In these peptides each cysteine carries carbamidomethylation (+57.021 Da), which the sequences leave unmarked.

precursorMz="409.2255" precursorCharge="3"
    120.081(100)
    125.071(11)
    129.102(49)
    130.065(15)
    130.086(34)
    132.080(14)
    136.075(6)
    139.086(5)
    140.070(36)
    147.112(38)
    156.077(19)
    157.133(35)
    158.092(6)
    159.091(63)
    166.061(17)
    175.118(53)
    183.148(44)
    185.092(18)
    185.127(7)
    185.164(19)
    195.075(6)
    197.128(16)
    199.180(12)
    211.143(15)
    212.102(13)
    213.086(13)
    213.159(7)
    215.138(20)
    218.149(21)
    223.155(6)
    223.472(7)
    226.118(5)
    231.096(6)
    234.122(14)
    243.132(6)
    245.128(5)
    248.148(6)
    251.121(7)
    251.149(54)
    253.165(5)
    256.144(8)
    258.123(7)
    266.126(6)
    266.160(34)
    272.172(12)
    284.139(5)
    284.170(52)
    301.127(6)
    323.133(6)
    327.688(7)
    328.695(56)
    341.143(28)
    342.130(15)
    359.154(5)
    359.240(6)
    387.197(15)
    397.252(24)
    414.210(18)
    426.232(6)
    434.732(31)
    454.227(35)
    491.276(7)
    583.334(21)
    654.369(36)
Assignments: 147.112 y1 +K | 284.170 y2 +H | 397.252 y3 +L | 583.334 y4 +W | 654.369 y5 +A | 327.688 y5²⁺ | 359.154 b3 +QTE | 129.102 y1-H2O | 130.086 y1-NH3 | 266.160 y2-H2O | 212.102 b2-H2O | 213.086 b2-NH3 | 341.143 b3-H2O | 342.130 b3-NH3 | 454.227 b4-H2O | 159.091 immonium W
Sequence: QTELVAWLHK isolated at M+1 (0.85) or FPIPDLRPDR (0.10)
Share of listed intensity explained: 36% | Measured neutral mass: 1224.655 Da (M+1 peak) | Order not shown by the fragments: Q1-E3, L4-V5

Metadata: Sample origin: Mus musculus. The sample: material: male germ cells; fraction: fraction 4. Digested with trypsin. Instrument: Q Exactive HF, HCD.